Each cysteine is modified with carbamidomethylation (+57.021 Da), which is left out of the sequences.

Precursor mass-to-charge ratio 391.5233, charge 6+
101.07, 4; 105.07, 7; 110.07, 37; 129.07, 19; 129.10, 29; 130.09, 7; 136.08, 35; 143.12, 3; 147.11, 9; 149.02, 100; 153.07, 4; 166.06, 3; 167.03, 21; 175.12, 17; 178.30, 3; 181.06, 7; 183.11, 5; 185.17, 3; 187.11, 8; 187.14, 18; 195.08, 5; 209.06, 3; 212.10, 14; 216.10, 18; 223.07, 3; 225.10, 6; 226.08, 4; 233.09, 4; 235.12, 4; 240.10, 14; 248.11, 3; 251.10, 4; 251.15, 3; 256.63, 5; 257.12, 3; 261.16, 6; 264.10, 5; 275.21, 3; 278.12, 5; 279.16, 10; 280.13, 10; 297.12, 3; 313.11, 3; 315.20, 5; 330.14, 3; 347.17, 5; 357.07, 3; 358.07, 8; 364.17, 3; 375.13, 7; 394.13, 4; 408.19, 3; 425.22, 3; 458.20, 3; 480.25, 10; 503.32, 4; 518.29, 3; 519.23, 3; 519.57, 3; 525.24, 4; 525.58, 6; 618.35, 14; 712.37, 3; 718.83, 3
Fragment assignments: 147.11 y1 +K | 261.16 y2 +N | 518.29 y4 +KE | 712.37 y6 +GH | 425.22 y7^2 +H | 718.83 y12^2 | 525.24 y13^3 +H | 216.10 b2 +SQ | 330.14 b3 +N | 458.20 b4 +Q | 129.10 y1-H2O | 130.09 y1-NH3 | 313.11 b3-NH3 | 101.07 Q immonium | 110.07 H immonium | 525.58 y13^3+i
Possible identities:
1) SQNQVTIHSQDQEHGHKENK | 99%
PTMs: none | Calculated monoisotopic mass: 2343.0952 Da | Error: +0.4 ppm | Backbone bonds with an ion: 10 of 19 | Protein's organism: Homo sapiens

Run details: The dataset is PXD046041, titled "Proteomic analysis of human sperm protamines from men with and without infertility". Sample source (organism): Homo sapiens. Digest: trypsin. The peptides were measured on Orbitrap Fusion Lumos.